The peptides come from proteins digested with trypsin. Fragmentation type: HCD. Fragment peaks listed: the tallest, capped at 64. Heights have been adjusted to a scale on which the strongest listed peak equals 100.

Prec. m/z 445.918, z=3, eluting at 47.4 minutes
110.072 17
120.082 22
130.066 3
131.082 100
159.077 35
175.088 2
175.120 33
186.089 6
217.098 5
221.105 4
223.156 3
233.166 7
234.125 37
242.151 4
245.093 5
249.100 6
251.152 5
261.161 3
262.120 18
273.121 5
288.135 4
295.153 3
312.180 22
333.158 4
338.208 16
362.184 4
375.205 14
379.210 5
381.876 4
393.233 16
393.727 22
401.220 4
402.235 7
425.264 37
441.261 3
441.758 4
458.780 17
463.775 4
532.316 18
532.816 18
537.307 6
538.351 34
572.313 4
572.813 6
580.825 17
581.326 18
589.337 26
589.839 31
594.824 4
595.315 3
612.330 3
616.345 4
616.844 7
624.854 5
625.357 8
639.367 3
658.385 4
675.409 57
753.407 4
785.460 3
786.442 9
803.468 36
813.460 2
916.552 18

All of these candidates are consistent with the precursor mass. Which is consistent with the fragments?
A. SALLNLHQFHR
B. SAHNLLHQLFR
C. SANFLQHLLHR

C, which is SANFLQHLLHR.

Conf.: 99%
Peaks accounted for: {"131.08": "a2", "675.41": "y5", "425.26": "y3", "234.13": "int NF-CO", "803.47": "y6", "159.08": "b2", "538.35": "y4", "175.12": "y1", "589.84": "y9^2 13C", "589.34": "y9^2", "312.18": "y2", "393.73": "y6-NH3^2", "120.08": "imm F", "262.12": "int NF", "916.55": "y7", "532.82": "y8^2 13C", "532.32": "y8^2", "581.33": "y9-NH3^2 13C", "580.83": "y9-NH3^2", "110.07": "imm H", "458.78": "y7^2", "338.21": "y5^2", "375.21": "int NFL", "786.44": "y6-NH3", "625.36": "y10^2 13C", "233.17": "int FL-CO", "402.24": "y6^2", "572.81": "b10-H2O^2 13C", "186.09": "int AN", "624.85": "y10^2", "251.15": "int HL", "273.12": "b3", "379.21": "int LQH", "572.31": "b10-H2O^2", "333.16": "int ANF", "242.15": "int LQ", "658.39": "y5-NH3", "616.35": "y10-NH3^2", "261.16": "int FL", "295.15": "y2-NH3", "223.16": "int HL-CO"}